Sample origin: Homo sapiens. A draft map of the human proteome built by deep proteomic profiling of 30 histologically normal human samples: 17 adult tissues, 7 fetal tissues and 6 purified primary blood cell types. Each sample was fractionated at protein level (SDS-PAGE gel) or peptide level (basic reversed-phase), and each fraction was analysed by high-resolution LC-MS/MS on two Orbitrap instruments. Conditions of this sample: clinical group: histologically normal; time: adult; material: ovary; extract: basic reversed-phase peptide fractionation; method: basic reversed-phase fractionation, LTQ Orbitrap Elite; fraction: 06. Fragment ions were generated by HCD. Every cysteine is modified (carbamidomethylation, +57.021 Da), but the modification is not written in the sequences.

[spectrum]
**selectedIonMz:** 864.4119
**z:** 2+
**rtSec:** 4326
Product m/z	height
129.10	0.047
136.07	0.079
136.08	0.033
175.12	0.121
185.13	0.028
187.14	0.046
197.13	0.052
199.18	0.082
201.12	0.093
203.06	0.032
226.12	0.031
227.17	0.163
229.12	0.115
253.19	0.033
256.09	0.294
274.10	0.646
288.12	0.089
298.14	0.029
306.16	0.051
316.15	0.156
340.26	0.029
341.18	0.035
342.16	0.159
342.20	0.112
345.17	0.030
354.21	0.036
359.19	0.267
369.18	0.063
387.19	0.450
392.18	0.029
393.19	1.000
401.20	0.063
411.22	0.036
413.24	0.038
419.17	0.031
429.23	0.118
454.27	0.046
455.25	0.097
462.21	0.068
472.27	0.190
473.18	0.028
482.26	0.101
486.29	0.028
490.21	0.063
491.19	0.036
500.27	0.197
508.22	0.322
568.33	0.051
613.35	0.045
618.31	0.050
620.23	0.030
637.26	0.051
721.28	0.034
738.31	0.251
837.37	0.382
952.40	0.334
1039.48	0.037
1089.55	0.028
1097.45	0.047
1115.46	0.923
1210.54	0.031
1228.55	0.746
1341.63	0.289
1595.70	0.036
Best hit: ASDLLLYDVTEN(+0.98)SMR
Estimated confidence: 0.99
Mods: deamidation on N12
Precursor mass error: +0.5 ppm
Intensity explained: 86%
Backbone bonds with an ion: 12 of 14
Species: Homo sapiens
Residues the ladder does not order: A1-D3
Fragment ions:
imm(Y) 136.07
y1 175.12
int LL-28 199.18
int VT 201.12
int SD 203.06
int LL 227.17
int DL 229.12
b3-18 256.09
b3 274.10
int SDL-18 298.14
y2 306.16
int SDL 316.15
int LLL 340.26
int DLL 342.20
a4 359.19
b4-18 369.18
b4 387.19
int LYD 392.18
y3 393.19
int SDLL 429.23
a5 472.27
b5-18 482.26
y4-18 490.21
y4-17 491.19
b5 500.27
y4 508.22
b6 613.35
y5-17 620.23
y5 637.26
y6-17 721.28
y6 738.31
y7 837.37
y8 952.40
y9-18 1097.45
y9 1115.46
y10-18 1210.54
y10 1228.55
y11 1341.63